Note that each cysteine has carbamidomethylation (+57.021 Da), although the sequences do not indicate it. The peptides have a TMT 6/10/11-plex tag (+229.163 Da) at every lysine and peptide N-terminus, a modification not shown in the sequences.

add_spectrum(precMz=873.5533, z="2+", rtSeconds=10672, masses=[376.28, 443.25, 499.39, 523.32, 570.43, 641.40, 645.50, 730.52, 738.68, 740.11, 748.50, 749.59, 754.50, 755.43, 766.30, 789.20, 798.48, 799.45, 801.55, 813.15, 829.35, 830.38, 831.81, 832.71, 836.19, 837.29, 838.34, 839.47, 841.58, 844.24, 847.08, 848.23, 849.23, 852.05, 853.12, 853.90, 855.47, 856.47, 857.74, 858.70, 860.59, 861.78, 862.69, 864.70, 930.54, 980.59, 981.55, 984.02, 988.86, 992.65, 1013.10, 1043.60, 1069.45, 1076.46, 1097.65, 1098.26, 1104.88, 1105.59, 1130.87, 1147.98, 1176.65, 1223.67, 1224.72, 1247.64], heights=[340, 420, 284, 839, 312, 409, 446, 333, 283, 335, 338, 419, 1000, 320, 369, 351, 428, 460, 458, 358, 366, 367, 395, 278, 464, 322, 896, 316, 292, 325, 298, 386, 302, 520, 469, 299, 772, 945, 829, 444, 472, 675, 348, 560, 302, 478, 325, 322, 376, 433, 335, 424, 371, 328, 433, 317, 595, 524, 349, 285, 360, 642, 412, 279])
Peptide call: VGLAALIIQDFK, 0.99
Elemental formula: C77[13C]8H142N16[15N]2O20; Calculated monoisotopic mass: 1745.0857 Da; Error: +3.6 ppm; Matched intensity: 28%; Bonds covered: 7 of 11; Protein: Probable arginine--tRNA ligase, mitochondrial (RARS2, Q5T160); Organism: Homo sapiens; Measured neutral mass: 1745.092 Da; Residues whose order the peaks leave open: V1-L3, Q9-D10
Peak annotations: [(754.50, "b6"), (523.32, "y2"), (1223.67, "b10"), (864.70, "p-H2O++"), (1105.59, "y7"), (980.59, "b8"), (992.65, "y6"), (1224.72, "b10 isotope"), (641.40, "b5"), (766.30, "y4"), (1176.65, "y8"), (376.28, "y1"), (981.55, "b8 isotope"), (755.43, "b6 isotope"), (570.43, "b4"), (499.39, "b3"), (1247.64, "y9")]

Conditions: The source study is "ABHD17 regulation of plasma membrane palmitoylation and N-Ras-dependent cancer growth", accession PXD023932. Sample from Homo sapiens. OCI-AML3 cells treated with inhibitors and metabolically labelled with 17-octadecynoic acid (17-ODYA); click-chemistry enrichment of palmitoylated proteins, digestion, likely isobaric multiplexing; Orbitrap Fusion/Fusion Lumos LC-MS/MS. Enzyme: trypsin. Method used for fragmentation: CID. Fragment masses are of low resolution, good to about 0.5 m/z.